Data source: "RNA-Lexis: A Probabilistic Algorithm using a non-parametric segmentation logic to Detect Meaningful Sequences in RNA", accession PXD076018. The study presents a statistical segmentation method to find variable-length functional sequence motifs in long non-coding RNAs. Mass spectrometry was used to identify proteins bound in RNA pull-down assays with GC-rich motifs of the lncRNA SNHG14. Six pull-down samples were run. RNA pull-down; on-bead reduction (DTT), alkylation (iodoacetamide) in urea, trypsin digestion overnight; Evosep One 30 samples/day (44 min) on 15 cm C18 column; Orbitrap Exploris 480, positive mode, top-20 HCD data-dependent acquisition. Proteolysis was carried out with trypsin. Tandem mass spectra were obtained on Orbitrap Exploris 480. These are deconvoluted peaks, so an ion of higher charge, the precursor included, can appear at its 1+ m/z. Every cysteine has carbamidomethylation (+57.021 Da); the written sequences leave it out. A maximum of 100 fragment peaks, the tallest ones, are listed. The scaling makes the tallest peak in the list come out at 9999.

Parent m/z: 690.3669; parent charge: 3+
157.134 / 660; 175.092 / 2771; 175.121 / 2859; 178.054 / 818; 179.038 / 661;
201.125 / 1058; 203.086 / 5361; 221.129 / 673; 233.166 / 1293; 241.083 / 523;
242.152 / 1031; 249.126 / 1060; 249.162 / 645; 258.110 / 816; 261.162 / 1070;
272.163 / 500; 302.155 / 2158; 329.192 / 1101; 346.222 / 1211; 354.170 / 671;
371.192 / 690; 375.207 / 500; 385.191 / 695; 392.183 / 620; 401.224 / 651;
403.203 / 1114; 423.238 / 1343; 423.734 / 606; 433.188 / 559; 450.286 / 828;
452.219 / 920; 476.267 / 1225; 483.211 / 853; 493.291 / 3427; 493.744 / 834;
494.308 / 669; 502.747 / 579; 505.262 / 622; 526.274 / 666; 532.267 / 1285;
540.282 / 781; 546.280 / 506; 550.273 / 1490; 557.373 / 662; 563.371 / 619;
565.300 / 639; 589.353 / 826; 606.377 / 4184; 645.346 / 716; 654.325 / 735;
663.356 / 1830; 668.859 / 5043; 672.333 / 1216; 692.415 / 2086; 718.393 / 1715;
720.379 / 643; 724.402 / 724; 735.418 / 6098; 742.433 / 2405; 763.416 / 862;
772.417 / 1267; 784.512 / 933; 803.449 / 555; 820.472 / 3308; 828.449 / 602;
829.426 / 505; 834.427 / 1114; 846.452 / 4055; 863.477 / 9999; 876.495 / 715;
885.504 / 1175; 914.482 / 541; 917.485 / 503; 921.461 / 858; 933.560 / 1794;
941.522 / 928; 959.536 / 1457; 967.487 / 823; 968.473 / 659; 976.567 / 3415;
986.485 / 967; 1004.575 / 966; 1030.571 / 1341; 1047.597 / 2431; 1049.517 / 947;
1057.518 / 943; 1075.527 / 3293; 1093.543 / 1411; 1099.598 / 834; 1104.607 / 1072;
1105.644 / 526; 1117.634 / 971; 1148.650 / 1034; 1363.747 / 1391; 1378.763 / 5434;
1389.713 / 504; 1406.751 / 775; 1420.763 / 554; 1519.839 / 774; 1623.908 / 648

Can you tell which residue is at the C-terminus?
The residue is arginine (R).

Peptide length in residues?
The peptide is 18 residues long.

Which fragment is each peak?
175.121 [y1+ +R] | 346.222 [y2+ +K[+43.0058]] | 493.291 [y3+ +F] | 606.377 [y4+ +L] | 735.418 [y5+ +E] | 863.477 [y6+ +Q] | 976.567 [y7+ +I] | 1047.597 [y8+ +A] | 1148.650 [y9+ +T] | 1406.751 [y12+ +GNS] | 1519.839 [y13+ +I] | 203.086 [b2+ +MA] | 302.155 [b3+ +V] | 403.203 [b4+ +T] | 550.273 [b5+ +F] | 663.356 [b6+ +I] | 720.379 [b7+ +G] | 834.427 [b8+ +N] | 921.461 [b9+ +S] | 1093.543 [b11+ +TA] | 329.192 [y2-NH3+] | 476.267 [y3-NH3+] | 589.353 [y4-NH3+] | 718.393 [y5-NH3+] | 846.452 [y6-NH3+] | 423.238 [y6-H2O++] | 423.734 [y6-NH3++] | 959.536 [y7-NH3+] | 1030.571 [y8-NH3+] | 1389.713 [y12-NH3+] | 385.191 [b4-H2O+] | 532.267 [b5-H2O+] | 645.346 [b6-H2O+] | 1075.527 [b11-H2O+] | 175.092 [a2+] | 375.207 [a4+] | 201.125 [VT internal] | 221.129 [TF-CO internal] | 233.166 [FI-CO internal] | 242.152 [IQ internal] | 249.126 [TF internal] | 258.110 [QE internal] | 261.162 [FI internal] | 272.163 [AVT internal]

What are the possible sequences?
{"MAVTFIGNSTAIQELFK[+43.0058]R": "90%"}

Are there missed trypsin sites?
No site was missed.

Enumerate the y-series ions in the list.
y1, y2, y3, y4, y5, y6, y7, y8, y9, y12 and y13.

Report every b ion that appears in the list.
b2, b3, b4, b5, b6, b7, b8, b9 and b11.

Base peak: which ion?
m/z 863.477 is identified as y6+, representing the last 6 residues (QELFKR), charge 1+.